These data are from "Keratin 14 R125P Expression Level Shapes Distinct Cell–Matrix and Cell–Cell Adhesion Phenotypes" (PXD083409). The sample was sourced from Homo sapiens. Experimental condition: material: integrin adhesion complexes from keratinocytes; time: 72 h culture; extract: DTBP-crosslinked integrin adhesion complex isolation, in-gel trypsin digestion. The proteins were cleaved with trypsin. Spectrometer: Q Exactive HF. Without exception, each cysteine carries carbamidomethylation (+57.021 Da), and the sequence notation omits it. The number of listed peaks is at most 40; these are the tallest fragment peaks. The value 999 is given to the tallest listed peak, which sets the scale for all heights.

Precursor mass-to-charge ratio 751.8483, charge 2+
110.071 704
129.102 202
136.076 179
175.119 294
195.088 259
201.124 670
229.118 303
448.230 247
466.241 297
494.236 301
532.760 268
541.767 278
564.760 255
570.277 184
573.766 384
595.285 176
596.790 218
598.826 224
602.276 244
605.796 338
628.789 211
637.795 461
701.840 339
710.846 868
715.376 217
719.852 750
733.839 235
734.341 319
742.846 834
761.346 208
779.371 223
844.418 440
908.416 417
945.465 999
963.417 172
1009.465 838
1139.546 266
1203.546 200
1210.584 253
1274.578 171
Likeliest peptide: EVAGHTEQLQ(+0.98)M(+15.99)SR
Probability: 0.55
Competing matches: EVAGHTEQ(+0.98)LQM(+15.99)SR [0.40]
The peaks do not settle the modification site.
Taxon: Homo sapiens
Ions assigned (first sequence): 110.071 imm. H | 175.119 y1 | 195.088 internal GH | 201.124 a2 | 229.118 b2 | 466.241 a5 | 494.236 b5 | 541.767 y9-64(2+) | 564.760 y9-18(2+) | 570.277 y10-64(2+) | 573.766 y9(2+) | 595.285 b6 | 602.276 y10(2+) | 605.796 y11-64(2+) | 628.789 y11-18(2+) | 637.795 y11(2+) | 715.376 y6-64 | 719.852 precursor-64(2+) | 742.846 precursor-18(2+) | 779.371 y6 | 844.418 y7-64 | 908.416 y7 | 945.465 y8-64 | 1009.465 y8 | 1139.546 y10-64 | 1203.546 y10 | 1210.584 y11-64 | 1274.578 y11